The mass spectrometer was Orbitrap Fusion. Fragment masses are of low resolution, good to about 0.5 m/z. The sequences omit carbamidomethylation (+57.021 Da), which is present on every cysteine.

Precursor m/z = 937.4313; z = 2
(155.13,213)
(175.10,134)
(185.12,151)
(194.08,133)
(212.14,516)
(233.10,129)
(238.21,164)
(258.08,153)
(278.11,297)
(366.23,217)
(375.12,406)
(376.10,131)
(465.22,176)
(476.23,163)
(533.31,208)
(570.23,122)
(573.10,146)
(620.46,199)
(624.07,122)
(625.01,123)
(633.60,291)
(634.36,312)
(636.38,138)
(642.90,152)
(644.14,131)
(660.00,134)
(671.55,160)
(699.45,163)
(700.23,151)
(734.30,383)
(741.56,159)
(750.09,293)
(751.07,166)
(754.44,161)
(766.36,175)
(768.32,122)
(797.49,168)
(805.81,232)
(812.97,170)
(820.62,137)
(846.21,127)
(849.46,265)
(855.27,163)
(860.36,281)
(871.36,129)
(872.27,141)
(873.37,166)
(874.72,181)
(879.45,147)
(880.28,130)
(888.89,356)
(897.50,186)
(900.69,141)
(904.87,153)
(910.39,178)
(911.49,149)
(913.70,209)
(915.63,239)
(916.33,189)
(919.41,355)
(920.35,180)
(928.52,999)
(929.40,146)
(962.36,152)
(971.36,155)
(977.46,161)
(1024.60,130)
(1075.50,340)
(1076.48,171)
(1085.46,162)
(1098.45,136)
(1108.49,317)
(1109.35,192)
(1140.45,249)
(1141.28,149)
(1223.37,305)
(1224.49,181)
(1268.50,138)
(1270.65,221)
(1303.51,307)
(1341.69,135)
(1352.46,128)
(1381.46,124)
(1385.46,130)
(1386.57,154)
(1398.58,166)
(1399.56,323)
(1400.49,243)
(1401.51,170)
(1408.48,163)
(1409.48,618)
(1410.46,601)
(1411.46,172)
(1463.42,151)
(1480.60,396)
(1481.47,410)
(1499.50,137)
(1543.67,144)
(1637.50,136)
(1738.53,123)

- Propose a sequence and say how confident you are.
  #1 K(+8)TGVAGEDMQDNSGTYGK(+8): 99%

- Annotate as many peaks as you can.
  155.13 is y1; 194.08 is y2-H2O; 212.14 is y2; 238.21 is b2; 278.11 is b3-NH3; 366.23 is a4; 375.12 is y3; 465.22 is b5; 476.23 is y4; 533.31 is y5; 634.36 is b7-NH3; 734.30 is y7; 766.36 is b8; 849.46 is y8; 860.36 is b17++ or y17-H2O++; 879.45 is b9-H2O; 897.50 is b9; 928.52 is precursor-H2O++; 977.46 is y9; 1108.49 is y10; 1109.35 is y10 iso1; 1140.45 is b11; 1141.28 is b11 iso1; 1223.37 is y11; 1224.49 is y11 iso1; 1352.46 is y12; 1381.46 is b14-NH3; 1398.58 is b14; 1409.48 is y13; 1410.46 is y13 iso1; 1480.60 is y14; 1499.50 is b15

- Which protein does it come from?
  Protein kinase C delta type (PRKCD, Q05655), residues 319 to 336.

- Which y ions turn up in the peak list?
  y1, y2, y3, y4, y5, y7, y8, y9, y10, y11, y12, y13 and y14.